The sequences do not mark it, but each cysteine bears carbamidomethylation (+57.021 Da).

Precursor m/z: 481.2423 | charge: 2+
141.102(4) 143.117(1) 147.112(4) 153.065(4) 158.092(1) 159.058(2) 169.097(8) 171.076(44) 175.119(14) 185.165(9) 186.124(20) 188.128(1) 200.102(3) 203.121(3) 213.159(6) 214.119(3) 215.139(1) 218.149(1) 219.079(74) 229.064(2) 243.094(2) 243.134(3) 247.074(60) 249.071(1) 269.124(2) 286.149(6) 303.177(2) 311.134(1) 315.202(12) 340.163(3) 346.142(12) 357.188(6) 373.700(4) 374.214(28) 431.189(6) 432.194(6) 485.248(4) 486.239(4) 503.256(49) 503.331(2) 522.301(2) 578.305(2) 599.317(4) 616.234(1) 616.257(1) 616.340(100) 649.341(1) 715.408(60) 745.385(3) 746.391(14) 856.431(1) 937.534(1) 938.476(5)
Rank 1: DMVLEAQR
ID confidence: 0.99
Modified residues: none; Molecular formula: C39H68N12O14S; Monoisotopic mass: 960.4699 Da; Intensity explained: 72%; Cleavages seen: 6 of 7; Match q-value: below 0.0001; Precursor neutral mass: 960.470 Da; Order not fixed by the main ion series: D1-M2
Interpreted peaks: 158.092 -> y1-NH3, 175.119 -> y1, 185.165 -> VL-CO internal, 200.102 -> AQ internal, 213.159 -> VL internal, 215.139 -> LE-CO internal, 219.079 -> a2, 229.064 -> b2-H2O, 243.134 -> LE internal, 247.074 -> b2, 286.149 -> y2-NH3, 303.177 -> y2, 346.142 -> b3, 357.188 -> y3-NH3, 374.214 -> y3, 485.248 -> y4-H2O, 503.256 -> y4, 599.317 -> y5-NH3, 616.340 -> y5, 715.408 -> y6

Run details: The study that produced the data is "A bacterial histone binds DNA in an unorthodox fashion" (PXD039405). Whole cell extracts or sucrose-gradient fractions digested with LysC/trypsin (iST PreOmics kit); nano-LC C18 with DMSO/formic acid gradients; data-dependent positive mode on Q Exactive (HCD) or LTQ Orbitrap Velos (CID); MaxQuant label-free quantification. Recorded for this sample: organism: Bdellovibrio bacteriovorus; material: cells; extract: whole cell extract; method: Q Exactive, HCD, 120 min gradient. Digestion enzyme: trypsin. Fragmentation method: HCD.